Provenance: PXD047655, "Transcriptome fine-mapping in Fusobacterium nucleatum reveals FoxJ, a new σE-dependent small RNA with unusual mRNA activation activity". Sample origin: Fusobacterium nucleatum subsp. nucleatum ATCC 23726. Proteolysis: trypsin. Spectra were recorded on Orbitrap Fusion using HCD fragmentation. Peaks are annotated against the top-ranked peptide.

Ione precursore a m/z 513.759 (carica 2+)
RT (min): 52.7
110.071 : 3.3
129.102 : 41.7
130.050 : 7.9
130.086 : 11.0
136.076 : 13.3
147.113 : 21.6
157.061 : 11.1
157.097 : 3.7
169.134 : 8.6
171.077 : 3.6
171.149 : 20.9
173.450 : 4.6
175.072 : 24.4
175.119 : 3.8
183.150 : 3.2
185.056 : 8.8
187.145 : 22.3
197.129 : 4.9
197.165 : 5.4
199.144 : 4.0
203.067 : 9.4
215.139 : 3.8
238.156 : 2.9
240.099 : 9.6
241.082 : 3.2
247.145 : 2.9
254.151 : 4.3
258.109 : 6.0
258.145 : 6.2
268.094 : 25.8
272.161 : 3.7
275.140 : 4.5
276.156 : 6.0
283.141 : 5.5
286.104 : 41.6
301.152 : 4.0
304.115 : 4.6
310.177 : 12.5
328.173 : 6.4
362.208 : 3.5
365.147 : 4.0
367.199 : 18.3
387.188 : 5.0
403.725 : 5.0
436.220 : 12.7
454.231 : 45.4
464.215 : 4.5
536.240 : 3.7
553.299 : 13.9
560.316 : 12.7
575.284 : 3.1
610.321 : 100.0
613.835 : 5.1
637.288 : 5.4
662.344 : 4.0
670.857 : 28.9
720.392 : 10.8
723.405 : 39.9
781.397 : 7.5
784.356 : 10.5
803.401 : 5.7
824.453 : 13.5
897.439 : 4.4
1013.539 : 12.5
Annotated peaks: 147.113 y1+ | 310.177 y2+ | 367.199 y3+ | 454.231 y4+ | 553.299 y5+ | 610.321 y6+ | 723.405 y7+ | 362.208 y7++ | 824.453 y8+ | 203.067 b2+ | 304.115 b3+ | 129.102 y1-H2O+ | 130.086 y1-NH3+ | 436.220 y4-H2O+ | 403.725 y8-H2O++ | 185.056 b2-H2O+ | 286.104 b3-H2O+ | 175.072 a2+ | 157.097 int. GV | 187.145 int. TL-CO | 197.129 int. TL-H2O | 215.139 int. TL | 254.151 int. TLG-H2O | 272.161 int. TLG | 301.152 int. GVSG | 136.076 Y immonium
Top hit: DSTLGVSGYK
Chance of being right: 0.99
Backbone bonds with an ion: 8 of 9; Protein match: Outer membrane autotransporter barrel domain protein (HMPREF0397_1639, D5REK4); Measured neutral mass: 1025.503 Da
Looks chimeric with: KLFTMEEK (2+, m/z 513.27): 276.156 y2+ | 536.240 y4+ | 637.288 y5+ | 784.356 y6+ | 897.439 y7+